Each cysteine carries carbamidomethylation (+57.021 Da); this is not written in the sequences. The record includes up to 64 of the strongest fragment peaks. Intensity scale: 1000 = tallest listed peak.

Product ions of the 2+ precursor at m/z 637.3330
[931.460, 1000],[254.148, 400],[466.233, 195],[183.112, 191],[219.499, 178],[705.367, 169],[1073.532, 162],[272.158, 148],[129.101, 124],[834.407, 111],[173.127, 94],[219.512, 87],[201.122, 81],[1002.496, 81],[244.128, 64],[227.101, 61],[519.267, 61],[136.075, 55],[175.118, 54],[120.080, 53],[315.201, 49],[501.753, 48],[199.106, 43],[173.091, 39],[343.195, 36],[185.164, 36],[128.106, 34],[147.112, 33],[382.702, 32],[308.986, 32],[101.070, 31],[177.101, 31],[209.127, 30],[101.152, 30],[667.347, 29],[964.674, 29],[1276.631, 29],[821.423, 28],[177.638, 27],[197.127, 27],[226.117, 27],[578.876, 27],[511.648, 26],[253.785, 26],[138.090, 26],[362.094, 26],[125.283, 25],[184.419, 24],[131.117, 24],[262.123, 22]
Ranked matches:
- VTAAPQ[Deamidated]SVCALR (99%)
Calculated monoisotopic mass: 1272.6496 Da
Cleavages seen: 7 of 11
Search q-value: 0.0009
Labelled peaks:
- 173.091: internal-TA
- 173.127: a2
- 175.118: y1
- 183.112: b2-H2O
- 199.106: internal-PQ[Deamidated]-CO
- 201.122: b2
- 226.117: internal-TAA-H2O
- 227.101: internal-PQ[Deamidated]
- 244.128: internal-TAA
- 254.148: b3-H2O
- 272.158: b3
- 315.201: a4
- 343.195: b4
- 466.233: y8 2+
- 501.753: y9 2+
- 519.267: y4
- 705.367: y6
- 834.407: y7
- 931.460: y8
- 1002.496: y9
- 1073.532: y10

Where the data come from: This sample is of Homo sapiens origin. Conditions of this sample: material: ancient dental calculus. Digest: trypsin.